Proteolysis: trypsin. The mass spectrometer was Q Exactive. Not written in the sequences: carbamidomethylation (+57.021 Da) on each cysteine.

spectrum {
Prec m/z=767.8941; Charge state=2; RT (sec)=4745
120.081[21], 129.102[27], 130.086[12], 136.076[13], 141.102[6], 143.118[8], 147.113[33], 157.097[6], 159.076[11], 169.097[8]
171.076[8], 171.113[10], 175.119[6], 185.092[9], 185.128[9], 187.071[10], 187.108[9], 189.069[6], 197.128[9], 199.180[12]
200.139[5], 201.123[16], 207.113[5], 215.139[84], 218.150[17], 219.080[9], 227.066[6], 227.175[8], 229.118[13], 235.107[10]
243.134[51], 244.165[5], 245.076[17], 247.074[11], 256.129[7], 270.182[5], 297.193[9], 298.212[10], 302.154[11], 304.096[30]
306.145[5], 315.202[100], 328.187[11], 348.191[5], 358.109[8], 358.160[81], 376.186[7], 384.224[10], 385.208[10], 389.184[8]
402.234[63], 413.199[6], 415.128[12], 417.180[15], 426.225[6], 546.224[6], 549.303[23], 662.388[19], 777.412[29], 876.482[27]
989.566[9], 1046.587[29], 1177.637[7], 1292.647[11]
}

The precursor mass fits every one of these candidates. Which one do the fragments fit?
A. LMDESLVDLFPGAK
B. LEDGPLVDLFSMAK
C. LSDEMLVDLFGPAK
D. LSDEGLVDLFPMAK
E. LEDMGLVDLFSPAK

Option E.

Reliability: near certain
Assigned peaks: imm F = 120.081; y1-18 = 129.102; y1-17 = 130.086; int(PA-28) = 141.102; int(GL-28) = 143.118; y1 = 147.113; int(SP-28) = 157.097; int(PA) = 169.097; int(GL) = 171.113; int(SP) = 185.092; int(MG) = 189.069; y2-18 = 200.139; y2-17 = 201.123; int(FS-28) = 207.113; a2 = 215.139; y2 = 218.150; int(DM-28) = 219.080; int(ED-18) = 227.066; int(DL) = 229.118; int(FS) = 235.107; b2 = 243.134; int(ED) = 245.076; int(DM) = 247.074; int(SPA) = 256.129; int(GLV) = 270.182; y3-18 = 297.193; int(MGL) = 302.154; int(DMG) = 304.096; y3 = 315.202; int(LVD) = 328.187; int(LFS) = 348.191; b3 = 358.160; int(DLF) = 376.186; y4-18 = 384.224; y4-17 = 385.208; y4 = 402.234; int(DMGL) = 417.180; b5 = 546.224; y5 = 549.303; y6 = 662.388; y7 = 777.412; y8 = 876.482; y9 = 989.566; y10 = 1046.587; y11 = 1177.637; y12 = 1292.647